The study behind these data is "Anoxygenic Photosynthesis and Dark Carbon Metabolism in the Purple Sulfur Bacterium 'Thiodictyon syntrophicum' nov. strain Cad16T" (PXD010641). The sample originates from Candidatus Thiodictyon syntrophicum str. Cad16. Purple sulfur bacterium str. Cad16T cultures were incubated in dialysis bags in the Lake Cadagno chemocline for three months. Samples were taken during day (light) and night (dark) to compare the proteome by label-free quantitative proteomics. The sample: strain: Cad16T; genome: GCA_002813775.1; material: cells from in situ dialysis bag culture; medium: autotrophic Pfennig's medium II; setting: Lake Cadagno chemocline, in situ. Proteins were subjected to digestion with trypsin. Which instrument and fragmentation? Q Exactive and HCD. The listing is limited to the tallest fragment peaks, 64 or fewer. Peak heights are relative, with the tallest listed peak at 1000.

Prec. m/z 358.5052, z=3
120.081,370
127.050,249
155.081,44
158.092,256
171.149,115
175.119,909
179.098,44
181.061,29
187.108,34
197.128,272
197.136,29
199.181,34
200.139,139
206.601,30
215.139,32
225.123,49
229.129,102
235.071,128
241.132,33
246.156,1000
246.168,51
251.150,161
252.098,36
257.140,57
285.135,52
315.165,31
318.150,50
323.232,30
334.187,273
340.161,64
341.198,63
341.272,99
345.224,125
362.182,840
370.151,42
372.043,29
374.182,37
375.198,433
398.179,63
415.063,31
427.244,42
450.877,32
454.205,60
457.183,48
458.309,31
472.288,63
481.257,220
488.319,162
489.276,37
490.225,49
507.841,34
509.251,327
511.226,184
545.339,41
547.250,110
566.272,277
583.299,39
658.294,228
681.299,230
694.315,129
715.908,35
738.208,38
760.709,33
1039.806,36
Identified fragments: 175.119 = y1 +R; 246.156 = y2 +A; 375.198 = y3 +E; 490.225 = y4 +D; 547.250 = y5 +G; 694.315 = y6 +F; 158.092 = y1-NH3; 229.129 = y2-NH3; 179.098 = y3-H2O 2+; 225.123 = b2-H2O; 362.182 = b3-H2O; 509.251 = b4-H2O; 566.272 = b5-H2O; 681.299 = b6-H2O; 215.139 = a2; 251.150 = internal-LH; 257.140 = internal-HF-CO; 285.135 = internal-HF; 457.183 = internal-HFGD; 120.081 = F immonium
Peptide candidates:
1. ELHFGDEAR [near certain]
PTMs: none
Elemental formula: C46H68N14O16
Monoisotopic mass: 1072.4938 Da
Bonds covered: 6 of 8
Protein match: Chaperonin GroEL (groEL, A0A2K8UEQ2)
Position in protein: 5-13